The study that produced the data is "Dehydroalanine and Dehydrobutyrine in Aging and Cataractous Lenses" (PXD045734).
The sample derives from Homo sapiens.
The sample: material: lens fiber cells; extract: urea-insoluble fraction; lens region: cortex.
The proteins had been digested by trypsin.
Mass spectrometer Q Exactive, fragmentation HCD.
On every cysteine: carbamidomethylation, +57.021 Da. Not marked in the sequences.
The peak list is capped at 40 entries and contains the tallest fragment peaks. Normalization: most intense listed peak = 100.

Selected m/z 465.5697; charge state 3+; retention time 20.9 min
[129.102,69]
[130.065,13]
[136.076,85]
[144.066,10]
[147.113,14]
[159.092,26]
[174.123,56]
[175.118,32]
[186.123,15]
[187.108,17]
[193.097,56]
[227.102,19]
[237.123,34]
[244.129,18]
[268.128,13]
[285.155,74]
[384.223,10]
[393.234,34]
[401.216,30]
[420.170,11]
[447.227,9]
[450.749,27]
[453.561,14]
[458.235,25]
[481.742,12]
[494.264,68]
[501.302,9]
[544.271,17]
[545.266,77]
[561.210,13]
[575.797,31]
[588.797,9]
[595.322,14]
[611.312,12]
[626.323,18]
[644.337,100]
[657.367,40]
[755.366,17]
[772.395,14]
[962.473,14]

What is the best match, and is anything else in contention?
(ac)-TTYSDKGAKPER
Confidence in the match: near certain, 99%
Could also be: none in contention

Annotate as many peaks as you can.
immonium Y = 136.076, b1+ = 144.066, y1+ = 175.118, b2-H2O+ = 227.102, y7++ = 393.234, y3+ = 401.216, y8++ = 450.749, y9++ = 494.264, y10++ = 575.797, y11++ = 626.323, y6+ = 657.367

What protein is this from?
4-hydroxyphenylpyruvate dioxygenase (HPD, P32754), residues 2 to 13.

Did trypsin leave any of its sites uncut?
Total missed: 1 (after K6).

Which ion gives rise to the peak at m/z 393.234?
Ion: y7++. m/z: 393.234. Corresponds to the last 7 residues (KGAKPER), charge 2+.

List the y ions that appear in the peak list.
y1, y3, y6, y7, y8, y9, y10 and y11.